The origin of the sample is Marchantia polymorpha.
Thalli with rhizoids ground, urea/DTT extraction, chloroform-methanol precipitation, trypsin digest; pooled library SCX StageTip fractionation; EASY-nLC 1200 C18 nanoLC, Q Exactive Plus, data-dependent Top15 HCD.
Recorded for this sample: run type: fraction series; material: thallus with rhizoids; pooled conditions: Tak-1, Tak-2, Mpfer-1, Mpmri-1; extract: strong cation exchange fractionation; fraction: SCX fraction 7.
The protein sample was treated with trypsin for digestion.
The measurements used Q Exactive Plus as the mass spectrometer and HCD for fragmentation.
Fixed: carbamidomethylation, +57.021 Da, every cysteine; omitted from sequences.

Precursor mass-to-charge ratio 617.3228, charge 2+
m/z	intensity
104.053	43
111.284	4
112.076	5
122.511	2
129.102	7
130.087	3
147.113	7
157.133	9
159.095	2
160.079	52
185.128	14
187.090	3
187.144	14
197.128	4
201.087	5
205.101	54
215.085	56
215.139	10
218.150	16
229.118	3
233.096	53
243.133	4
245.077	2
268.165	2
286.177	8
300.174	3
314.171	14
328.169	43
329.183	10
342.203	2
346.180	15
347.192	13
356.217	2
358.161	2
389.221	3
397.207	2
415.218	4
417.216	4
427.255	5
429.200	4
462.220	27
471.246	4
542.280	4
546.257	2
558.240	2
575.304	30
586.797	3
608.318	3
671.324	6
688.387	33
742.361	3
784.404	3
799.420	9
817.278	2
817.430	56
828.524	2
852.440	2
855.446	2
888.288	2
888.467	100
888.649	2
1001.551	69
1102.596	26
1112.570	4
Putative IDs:
  MTLAELLDEAK	0.99
Modified residues: none | Molecular formula: C53H92N12O19S | Precursor error: -1.0 ppm | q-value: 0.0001 | Precursor neutral mass: 1232.631 Da | Residues whose order the peaks leave open: none
Identified fragments: 104.053 immonium M, 129.102 y1-H2O, 130.087 y1-NH3, 147.113 y1, 157.133 int LA-CO, 185.128 int LA, 187.144 int TL-CO, 197.128 int TL-H2O, 201.087 int AE, 205.101 a2, 215.085 b2-H2O, 215.139 int TL, 218.150 y2, 229.118 int LD, 233.096 b2, 243.133 int EL, 245.077 int DE, 268.165 int TLA-H2O, 286.177 int TLA, 314.171 int LAE, 328.169 b3-H2O, 329.183 y3-H2O, 342.203 int LLD, 346.180 b3, 347.192 y3, 356.217 int ELL, 358.161 int LDE, 389.221 a4, 415.218 int TLAE, 417.216 b4, 427.255 int LAEL, 429.200 int LDEA, 462.220 y4, 471.246 int ELLD, 546.257 b5, 575.304 y5, 608.318 parent-H2O(2+), 688.387 y6, 799.420 y7-H2O, 817.430 y7, 888.467 y8, 1001.551 y9, 1102.596 y10